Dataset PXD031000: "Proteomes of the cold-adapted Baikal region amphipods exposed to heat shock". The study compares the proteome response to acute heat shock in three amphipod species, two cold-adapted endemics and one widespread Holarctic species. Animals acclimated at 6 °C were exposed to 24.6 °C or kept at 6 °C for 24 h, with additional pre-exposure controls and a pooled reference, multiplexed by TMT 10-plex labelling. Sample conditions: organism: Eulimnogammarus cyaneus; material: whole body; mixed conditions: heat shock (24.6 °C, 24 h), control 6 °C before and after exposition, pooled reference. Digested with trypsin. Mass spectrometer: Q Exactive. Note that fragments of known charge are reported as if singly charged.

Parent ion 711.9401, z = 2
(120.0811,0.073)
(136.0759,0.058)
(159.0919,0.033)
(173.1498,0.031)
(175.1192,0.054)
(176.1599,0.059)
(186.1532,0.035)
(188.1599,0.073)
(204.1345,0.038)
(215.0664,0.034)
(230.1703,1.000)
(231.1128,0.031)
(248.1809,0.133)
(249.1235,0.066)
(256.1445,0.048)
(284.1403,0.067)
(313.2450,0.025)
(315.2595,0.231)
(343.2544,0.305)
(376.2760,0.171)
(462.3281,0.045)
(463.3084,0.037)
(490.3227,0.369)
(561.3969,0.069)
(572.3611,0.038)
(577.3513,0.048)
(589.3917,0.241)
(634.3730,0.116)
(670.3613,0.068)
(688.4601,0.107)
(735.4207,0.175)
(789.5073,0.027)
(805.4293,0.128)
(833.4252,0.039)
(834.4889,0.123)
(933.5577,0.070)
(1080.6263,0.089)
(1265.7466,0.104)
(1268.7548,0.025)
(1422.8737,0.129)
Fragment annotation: 376.2760: y1, 577.3513: y3, 634.3730: y4, 735.4207: y5, 834.4889: y6, 1080.6263: y8, 343.2544: b1, 490.3227: b2, 589.3917: b3, 688.4601: b4, 789.5073: b5, 933.5577: b7, 315.2595: a1, 462.3281: a2, 561.3969: a3, 1422.8737: precursor, 120.0811: imm(F), 230.1703: intact tag
Proposed sequence: [TMT6plex]-IFVVTGSNK[TMT6plex] (confidence 99%)
Formula: C60[13C]8H113N13[15N]2O17 | Precursor mass error: +0.6 ppm | Intensity explained: 73% | Cleavages seen: 8 of 8 | Order taken from the database: none